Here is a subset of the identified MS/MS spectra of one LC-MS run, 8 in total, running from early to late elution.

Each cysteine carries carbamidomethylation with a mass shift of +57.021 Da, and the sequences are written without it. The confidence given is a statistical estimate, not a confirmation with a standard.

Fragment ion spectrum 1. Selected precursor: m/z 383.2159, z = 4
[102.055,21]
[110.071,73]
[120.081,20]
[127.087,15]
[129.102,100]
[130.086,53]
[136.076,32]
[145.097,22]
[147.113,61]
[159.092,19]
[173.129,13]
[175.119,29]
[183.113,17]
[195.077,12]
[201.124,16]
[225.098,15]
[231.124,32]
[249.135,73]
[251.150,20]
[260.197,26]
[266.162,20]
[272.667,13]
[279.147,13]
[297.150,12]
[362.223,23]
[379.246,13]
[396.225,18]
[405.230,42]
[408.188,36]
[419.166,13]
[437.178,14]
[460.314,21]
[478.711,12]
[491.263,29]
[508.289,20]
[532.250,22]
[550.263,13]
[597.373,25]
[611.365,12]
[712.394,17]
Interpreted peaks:
imm(E)	102.055
imm(H)	110.071
b3^3+	127.087
y1-H2O	129.102
y1-NH3	130.086
y1	147.113
int(SI-CO)	173.129
int(SI-H2O)	183.113
int(SI)	201.124
int(HS)	225.098
b2-NH3	249.135
int(HL)	251.150
y2	260.197
b2	266.162
b3-NH3	362.223
b3	379.246
y7-H2O^2+	396.225
y7^2+	405.230
int(PDHS)	437.178
y4	460.314
b4-NH3	491.263
b4	508.289
int(PDHSI)	550.263
y5	597.373
y6	712.394
First choice: KHLEVNPDHSIIK
Match confidence: 99%
Lower-ranked matches: -
Error: -1.1 ppm | Observed mass: 1528.834 Da

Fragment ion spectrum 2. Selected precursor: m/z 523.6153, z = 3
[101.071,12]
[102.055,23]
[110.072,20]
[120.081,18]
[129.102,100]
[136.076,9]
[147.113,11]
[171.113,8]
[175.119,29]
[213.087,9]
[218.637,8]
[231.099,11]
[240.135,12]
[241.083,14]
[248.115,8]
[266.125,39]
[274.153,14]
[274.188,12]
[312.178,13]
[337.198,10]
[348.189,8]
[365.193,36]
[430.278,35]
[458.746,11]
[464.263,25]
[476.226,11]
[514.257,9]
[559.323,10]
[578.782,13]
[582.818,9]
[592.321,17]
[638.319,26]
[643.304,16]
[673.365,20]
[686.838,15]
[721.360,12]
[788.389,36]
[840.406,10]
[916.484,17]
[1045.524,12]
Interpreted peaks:
imm(E)	102.055
imm(F)	120.081
y1-H2O	129.102
imm(Y)	136.076
y1	147.113
y3	348.189
y10^2+	582.818
y6-H2O	721.360
y7	840.406
First choice: FKEPVKTEYVSNK
Match confidence: 90%
Lower-ranked matches: -
Error: -0.3 ppm | Observed mass: 1567.824 Da

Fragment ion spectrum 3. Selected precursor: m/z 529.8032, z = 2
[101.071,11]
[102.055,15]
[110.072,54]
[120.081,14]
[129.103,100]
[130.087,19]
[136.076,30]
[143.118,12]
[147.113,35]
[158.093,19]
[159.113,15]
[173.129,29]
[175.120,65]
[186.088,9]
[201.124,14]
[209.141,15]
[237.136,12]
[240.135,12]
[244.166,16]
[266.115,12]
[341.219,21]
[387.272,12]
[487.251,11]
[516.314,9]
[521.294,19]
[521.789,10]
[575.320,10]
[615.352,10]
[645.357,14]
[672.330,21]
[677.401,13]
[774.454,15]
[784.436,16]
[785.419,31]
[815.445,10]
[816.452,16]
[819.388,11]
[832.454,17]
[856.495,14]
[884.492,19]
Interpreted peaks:
imm(E)	102.055
y1-NH3	158.093
y1	175.120
b3-H2O	240.135
y3	387.272
y4	516.314
p-NH3^2+	521.294
y5	645.357
b6	672.330
y6-NH3	784.436
b7	785.419
a8	856.495
b8	884.492
First choice: SGIREELVR
Match confidence: 99%
Lower-ranked matches: -
Error: +3.6 ppm | Observed mass: 1057.592 Da

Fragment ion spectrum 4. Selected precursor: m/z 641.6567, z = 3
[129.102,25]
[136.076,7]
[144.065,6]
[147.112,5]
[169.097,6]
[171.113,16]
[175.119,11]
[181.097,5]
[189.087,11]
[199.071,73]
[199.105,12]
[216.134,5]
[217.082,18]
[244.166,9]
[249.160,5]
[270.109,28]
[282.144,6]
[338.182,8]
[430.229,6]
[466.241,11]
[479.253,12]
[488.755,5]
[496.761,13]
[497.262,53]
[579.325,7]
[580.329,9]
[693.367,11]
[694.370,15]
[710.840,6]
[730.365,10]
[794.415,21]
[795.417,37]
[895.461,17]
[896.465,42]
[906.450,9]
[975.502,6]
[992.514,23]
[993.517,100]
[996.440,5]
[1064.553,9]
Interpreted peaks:
y1-H2O	129.102
y1	147.112
b2-NH3	199.105
b2	216.134
b13^2+	693.367
y12^2+	710.840
y8	996.440
First choice: SKVSTPVDITNKDEMMK
Match confidence: 90%
Lower-ranked matches: -
Error: -0.3 ppm | Observed mass: 1921.948 Da

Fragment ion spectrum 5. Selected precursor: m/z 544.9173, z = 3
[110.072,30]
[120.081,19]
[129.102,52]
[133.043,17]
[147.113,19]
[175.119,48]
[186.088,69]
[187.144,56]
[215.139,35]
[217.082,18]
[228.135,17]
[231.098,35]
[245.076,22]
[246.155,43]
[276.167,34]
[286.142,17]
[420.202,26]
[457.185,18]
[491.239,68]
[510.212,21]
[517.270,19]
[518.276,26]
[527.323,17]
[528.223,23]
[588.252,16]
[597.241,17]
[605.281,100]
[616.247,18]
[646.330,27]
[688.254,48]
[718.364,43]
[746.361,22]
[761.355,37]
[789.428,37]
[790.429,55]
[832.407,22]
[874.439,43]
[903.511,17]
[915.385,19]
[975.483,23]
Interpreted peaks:
imm(H)	110.072
imm(C(cam))	133.043
y1	175.119
y3	420.202
b4	457.185
y4	491.239
b5-H2O	510.212
b5	528.223
y5-NH3	588.252
y5	605.281
b6	688.254
y6	718.364
y7	832.407
b8	915.385
First choice: SMHTACLNLNANMR
Match confidence: 99%
Lower-ranked matches: -
Error: -1.8 ppm | Observed mass: 1631.730 Da

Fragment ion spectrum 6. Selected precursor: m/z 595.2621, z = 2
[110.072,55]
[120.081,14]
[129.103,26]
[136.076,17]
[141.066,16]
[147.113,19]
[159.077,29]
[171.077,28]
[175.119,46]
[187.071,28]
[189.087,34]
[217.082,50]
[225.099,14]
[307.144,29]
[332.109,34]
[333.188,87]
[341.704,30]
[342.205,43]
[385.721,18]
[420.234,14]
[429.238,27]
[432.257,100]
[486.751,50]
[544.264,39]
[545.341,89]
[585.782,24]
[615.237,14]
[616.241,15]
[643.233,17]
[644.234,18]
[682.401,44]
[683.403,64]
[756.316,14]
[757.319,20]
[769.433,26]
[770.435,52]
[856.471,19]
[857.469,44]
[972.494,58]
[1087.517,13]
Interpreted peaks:
imm(F)	120.081
y1-H2O	129.103
imm(Y)	136.076
y1	147.113
a2	159.077
b2	187.071
y2	307.144
y3	420.234
First choice: GEEGSFYLCK
Match confidence: 90%
Lower-ranked matches: -
Error: -2.1 ppm | Observed mass: 1188.510 Da

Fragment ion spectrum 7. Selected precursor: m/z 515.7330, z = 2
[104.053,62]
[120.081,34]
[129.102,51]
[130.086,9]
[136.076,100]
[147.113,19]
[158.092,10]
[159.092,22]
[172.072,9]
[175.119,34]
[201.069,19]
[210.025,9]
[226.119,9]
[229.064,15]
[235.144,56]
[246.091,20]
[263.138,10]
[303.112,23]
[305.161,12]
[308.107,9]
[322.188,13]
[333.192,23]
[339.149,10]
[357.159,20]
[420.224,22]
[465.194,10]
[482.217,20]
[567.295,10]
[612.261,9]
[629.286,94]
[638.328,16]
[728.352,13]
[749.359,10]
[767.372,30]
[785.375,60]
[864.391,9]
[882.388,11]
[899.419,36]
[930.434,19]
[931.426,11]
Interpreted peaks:
imm(M)	104.053
imm(F)	120.081
y1-NH3	158.092
int(NG)	172.072
y1	175.119
b2-NH3	229.064
b2	246.091
b3	303.112
y2-NH3	305.161
int(FC)	308.107
y2	322.188
y3-NH3	465.194
y3	482.217
y4-NH3	612.261
y4	629.286
y5	728.352
y6	785.375
y7-NH3	882.388
y7	899.419
First choice: MNGVFCFR
Match confidence: 99%
Lower-ranked matches: -
Error: -1.0 ppm | Observed mass: 1029.451 Da

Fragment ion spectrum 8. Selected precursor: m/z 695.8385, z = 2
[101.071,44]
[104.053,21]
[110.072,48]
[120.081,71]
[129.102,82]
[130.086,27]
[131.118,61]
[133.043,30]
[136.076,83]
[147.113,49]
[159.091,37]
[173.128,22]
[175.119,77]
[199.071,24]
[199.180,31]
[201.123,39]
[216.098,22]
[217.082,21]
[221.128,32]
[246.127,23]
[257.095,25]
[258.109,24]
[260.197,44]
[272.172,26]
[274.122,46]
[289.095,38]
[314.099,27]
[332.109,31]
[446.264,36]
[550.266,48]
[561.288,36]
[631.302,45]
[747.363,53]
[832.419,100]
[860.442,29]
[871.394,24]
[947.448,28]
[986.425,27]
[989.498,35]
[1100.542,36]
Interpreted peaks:
imm(Q)	101.071
y1-H2O	129.102
y1-NH3	130.086
imm(C(cam))	133.043
y1	147.113
imm(W)	159.091
a2	246.127
y2	260.197
b2	274.122
y4	446.264
y5	561.288
y6	747.363
y7	860.442
y8	989.498
y9-NH3	1100.542
First choice: LCQELWDADIK
Match confidence: 99%
Lower-ranked matches: -
Error: +1.9 ppm | Observed mass: 1389.662 Da

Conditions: organism=Dreissena rostriformis bugensis. Experimental condition: material: digestive gland. Protein digestion was performed with trypsin. The experiment used Q Exactive HF-X as its mass spectrometer.